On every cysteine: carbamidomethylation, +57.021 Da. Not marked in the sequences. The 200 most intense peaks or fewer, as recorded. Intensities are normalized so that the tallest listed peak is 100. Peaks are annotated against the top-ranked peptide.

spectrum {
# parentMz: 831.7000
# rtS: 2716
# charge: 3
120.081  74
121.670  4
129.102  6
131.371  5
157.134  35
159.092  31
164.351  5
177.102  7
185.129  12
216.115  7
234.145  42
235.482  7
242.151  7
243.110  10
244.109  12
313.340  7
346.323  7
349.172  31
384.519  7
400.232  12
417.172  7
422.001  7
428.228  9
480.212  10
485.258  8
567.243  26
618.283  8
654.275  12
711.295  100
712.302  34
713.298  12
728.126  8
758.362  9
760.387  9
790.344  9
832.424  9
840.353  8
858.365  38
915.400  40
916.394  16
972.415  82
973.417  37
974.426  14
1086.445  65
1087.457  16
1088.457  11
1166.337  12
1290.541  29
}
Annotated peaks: y2 +SK (234.145), y3 +D (349.172), y4 +M (480.212), y5 +S (567.243), y6 +S (654.275), y7 +G (711.295), y8 +F (858.365), y10 +GG (972.415), y11 +N (1086.445), y13 +GF (1290.541), b2 +AI (185.129), b3 +G (242.151), b4 +W (428.228), y1-H2O (129.102), y8-H2O (840.353), a2 (157.134), a4 (400.232), int(GW-CO) (216.115), int(NAG) (243.110), int(GW) (244.109), immonium F (120.081), immonium W (159.092), y7 isotope (712.302), y10 isotope (973.417), y10 2nd isotope (974.426), y11 isotope (1087.457), y11 2nd isotope (1088.457)
Peptide call: AIGWGSASNAGSGSGFNGGFGSSMDSK
Confidence: 99%
Lower-ranked matches: nothing close
PTMs: none | Elemental formula: C104H153N31O39S | Share of listed intensity explained: 79% | Cleavages seen: 13 of 26 | Protein match: TAR DNA-binding protein 43 (TARDBP, Q13148) | Protein positions: 382-408 | Organism: Homo sapiens | Measured neutral mass: 2492.078 Da | Residues whose order the peaks leave open: A1-I2, G5-S14, G15-F16, S26-K27

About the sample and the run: organism=Homo sapiens. Ion dissociation was performed by HCD.